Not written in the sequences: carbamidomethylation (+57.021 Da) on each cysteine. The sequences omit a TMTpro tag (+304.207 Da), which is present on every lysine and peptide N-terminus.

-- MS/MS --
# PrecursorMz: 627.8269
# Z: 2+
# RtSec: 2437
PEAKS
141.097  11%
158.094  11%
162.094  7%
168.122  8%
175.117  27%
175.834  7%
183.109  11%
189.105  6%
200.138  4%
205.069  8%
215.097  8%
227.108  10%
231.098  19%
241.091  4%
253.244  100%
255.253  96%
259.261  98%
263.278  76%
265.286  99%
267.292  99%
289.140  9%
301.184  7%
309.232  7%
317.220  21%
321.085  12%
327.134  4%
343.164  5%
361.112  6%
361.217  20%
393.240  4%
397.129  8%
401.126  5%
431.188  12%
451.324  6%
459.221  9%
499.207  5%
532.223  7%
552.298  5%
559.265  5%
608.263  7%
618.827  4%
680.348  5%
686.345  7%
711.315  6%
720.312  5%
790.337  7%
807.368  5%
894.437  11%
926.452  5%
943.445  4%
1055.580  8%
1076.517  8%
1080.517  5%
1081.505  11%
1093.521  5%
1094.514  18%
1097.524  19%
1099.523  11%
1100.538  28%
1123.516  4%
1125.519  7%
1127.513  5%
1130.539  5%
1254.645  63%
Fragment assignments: no ion series assigned
Peptide call: no reliable match
Observed mass: 1253.639 Da

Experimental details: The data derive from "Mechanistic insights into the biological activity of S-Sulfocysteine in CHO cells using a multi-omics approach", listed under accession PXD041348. Species sampled: Cricetulus griseus. Experimental condition: run type: fraction series; strain: CHO-K1 GS; material: cells; extract: tryptic peptides, high pH reversed-phase fraction; fraction: fraction 1. The sample was digested using trypsin. MS used: timsTOF Pro.